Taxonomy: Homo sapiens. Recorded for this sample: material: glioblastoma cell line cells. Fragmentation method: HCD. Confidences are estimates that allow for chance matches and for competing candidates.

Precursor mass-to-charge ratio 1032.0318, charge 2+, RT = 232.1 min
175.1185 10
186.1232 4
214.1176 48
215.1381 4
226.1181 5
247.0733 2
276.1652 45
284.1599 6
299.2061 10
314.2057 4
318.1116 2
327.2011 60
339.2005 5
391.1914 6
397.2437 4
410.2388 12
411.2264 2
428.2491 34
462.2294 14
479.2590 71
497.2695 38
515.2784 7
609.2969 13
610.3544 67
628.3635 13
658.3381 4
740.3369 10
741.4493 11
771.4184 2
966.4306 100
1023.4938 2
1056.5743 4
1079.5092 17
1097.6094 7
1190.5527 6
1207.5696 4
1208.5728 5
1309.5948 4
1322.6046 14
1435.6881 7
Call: (carb)-AVITSLLDQIPEMFADTR
Est. probability: 90%
Runners-up: none
Molecular formula: C90H147N23O30S | Calculated monoisotopic mass: 2062.0405 Da | Precursor error: +4.1 ppm | Intensity explained: 84% | Backbone bonds with an ion: 15 of 17 | From protein: Protein transport protein Sec24C (SEC24C, P53992) | Species: Homo sapiens | Measured neutral mass: 2062.049 Da | Stretches of unproven order: A1-V2, P11-E12
Fragment ions:
175.1185 y1
186.1232 a2
214.1176 b2
215.1381 int(IT)
276.1652 y2
299.2061 a3
314.2057 int(VIT)
327.2011 b3
339.2005 int(QIP)
391.1914 y3
410.2388 b4-H2O
428.2491 b4
462.2294 y4
497.2695 b5-H2O
515.2784 b5
609.2969 y5
610.3544 b6-H2O
628.3635 b6
740.3369 y6
741.4493 b7
966.4306 y8
1079.5092 y9
1097.6094 b10
1190.5527 y10-NH3
1207.5696 y10
1208.5728 y10 isotope
1322.6046 y11
1435.6881 y12